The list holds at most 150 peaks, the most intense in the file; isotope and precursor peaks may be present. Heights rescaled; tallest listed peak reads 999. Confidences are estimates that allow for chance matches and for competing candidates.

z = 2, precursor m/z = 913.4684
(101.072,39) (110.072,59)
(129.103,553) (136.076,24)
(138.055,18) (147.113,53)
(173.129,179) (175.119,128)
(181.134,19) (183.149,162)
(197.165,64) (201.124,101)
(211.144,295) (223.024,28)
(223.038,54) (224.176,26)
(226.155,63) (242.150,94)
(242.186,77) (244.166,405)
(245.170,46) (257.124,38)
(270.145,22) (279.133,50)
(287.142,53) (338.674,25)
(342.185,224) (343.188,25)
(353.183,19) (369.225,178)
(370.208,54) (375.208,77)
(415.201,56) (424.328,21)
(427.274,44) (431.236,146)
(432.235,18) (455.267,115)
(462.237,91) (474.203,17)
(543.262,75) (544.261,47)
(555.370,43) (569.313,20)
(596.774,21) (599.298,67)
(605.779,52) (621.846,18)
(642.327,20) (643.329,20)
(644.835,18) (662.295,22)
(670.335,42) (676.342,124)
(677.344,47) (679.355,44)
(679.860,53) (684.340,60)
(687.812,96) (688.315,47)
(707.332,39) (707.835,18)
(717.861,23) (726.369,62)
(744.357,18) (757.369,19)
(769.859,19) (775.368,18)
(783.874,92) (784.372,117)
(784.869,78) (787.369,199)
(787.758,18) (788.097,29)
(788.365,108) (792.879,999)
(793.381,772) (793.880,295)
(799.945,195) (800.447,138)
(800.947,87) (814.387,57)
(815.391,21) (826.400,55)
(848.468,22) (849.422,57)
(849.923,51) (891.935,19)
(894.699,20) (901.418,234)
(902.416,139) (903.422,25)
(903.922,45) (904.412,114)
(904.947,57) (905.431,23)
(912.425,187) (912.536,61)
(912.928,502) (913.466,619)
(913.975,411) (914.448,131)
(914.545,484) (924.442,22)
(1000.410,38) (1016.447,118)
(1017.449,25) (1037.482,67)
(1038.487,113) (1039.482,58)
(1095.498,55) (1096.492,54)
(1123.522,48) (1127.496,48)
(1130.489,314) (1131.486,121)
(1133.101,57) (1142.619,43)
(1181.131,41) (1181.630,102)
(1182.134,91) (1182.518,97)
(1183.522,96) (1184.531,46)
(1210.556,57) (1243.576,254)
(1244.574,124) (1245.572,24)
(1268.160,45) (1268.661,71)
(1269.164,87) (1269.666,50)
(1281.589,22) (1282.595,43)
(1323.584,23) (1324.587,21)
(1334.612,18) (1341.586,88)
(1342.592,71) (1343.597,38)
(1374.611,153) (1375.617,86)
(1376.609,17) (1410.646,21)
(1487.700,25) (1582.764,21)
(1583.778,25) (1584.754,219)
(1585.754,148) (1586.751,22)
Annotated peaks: 110.072 [immonium H], 129.103 [y1-H2O+], 147.113 [y1+], 183.149 [internal IP-CO], 211.144 [internal IP], 224.176 [b2-H2O+], 226.155 [y2-H2O+], 242.186 [b2+], 244.166 [y2+], 245.170 [y2+ isotope], 342.185 [internal PLM], 343.188 [internal PLM isotope], 375.208 [y3+], 455.267 [internal IPLM], 462.237 [y4+], 474.203 [internal MLND], 569.313 [internal PLMLN], 599.298 [y5+], 670.335 [y6+], 684.340 [internal PLMLND], 687.812 [y13++], 688.315 [y13++ isotope], 717.861 [b14-NH3++], 726.369 [b14++], 744.357 [y14++], 757.369 [y7+], 783.874 [y15-H2O++], 784.372 [y15-NH3++], 784.869 [y15-NH3++ isotope], 792.879 [y15++], 793.381 [y15++ isotope], 793.880 [y15++ 2nd isotope], 814.387 [y8+], 815.391 [y8+ isotope], 849.422 [y16++], 849.923 [y16++ isotope], 901.418 [y9+], 902.416 [y9+ isotope], 903.422 [y9+ 2nd isotope], 913.466 [prec++], 913.975 [prec++ isotope], 1016.447 [y10+], 1017.449 [y10+ isotope], 1130.489 [y11+], 1131.486 [y11+ isotope], 1243.576 [y12+], 1244.574 [y12+ isotope], 1245.572 [y12+ 2nd isotope], 1374.611 [y13+], 1375.617 [y13+ isotope], 1376.609 [y13+ 2nd isotope], 1487.700 [y14+], 1582.764 [b15+], 1583.778 [b15+ isotope], 1584.754 [y15+], 1585.754 [y15+ isotope], 1586.751 [y15+ 2nd isotope]
Interpretation: KIPLMLNDSGSAHSMPK (confidence 99%)
PTMs: none | Elemental formula: C78H132N22O24S2 | Error: -0.2 ppm | Bonds covered: 16 of 16 | Protein match: Heat shock factor protein 1 (HSF1, Q00613) | Protein positions: 208-224 | Organism: Homo sapiens | Order taken from the database: none

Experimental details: Sample: Homo sapiens. The sample: material: kidney tissue; method: LC-MS/MS, Q Exactive HF. Enzymatic digestion was performed using trypsin. The technique used to fragment the peptides was HCD.